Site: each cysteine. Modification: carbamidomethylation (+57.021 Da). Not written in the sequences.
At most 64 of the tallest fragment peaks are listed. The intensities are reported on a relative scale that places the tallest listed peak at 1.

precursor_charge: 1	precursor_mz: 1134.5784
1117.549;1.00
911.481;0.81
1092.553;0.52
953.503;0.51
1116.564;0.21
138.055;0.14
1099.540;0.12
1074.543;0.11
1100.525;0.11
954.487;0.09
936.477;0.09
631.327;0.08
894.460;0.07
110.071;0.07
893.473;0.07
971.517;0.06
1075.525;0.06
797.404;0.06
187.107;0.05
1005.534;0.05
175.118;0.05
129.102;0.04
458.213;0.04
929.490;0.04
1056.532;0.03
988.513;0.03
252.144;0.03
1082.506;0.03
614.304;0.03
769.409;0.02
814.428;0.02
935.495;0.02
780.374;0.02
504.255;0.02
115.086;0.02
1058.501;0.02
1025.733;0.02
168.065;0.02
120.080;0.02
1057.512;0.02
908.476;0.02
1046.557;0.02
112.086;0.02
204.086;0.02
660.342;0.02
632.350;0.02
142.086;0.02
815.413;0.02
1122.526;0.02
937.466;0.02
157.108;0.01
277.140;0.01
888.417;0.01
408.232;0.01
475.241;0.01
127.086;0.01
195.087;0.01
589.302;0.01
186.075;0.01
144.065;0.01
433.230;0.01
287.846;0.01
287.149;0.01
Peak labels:
110.071,imm H
112.086,imm R-NH3
120.080,imm F
475.241,y3
504.255,b4
614.304,y5-NH3
631.327,y5
632.350,a6
660.342,b6
769.409,a7
780.374,b7-NH3
797.404,b7
935.495,b8-H2O
936.477,b8-NH3
953.503,b8
988.513,y8-NH3
1005.534,y8
1116.564,parent-H2O
1117.549,parent-NH3
Call: EAFRGVHRY [near certain]
Mods: none
Error: -1.7 ppm
Bonds covered: 5 of 8
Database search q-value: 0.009
Source protein: Chloride intracellular channel protein 1 (CLIC1, O00299)
Neutral mass: 1133.571 Da
Residues whose order the peaks leave open: A2-R4, G5-V6

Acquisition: Sample details: organism: Homo sapiens infected with Mycobacterium bovis BCG; strain: THP-1; material: macrophage-like cells (PMA-differentiated); treatment: infection with BCG-GFP; extract: HLA class I-bound peptides (W6/32 immunoprecipitation); fraction: pooled even HPLC fractions. The workflow contained no protease digestion step. Data were collected on Orbitrap Fusion Lumos.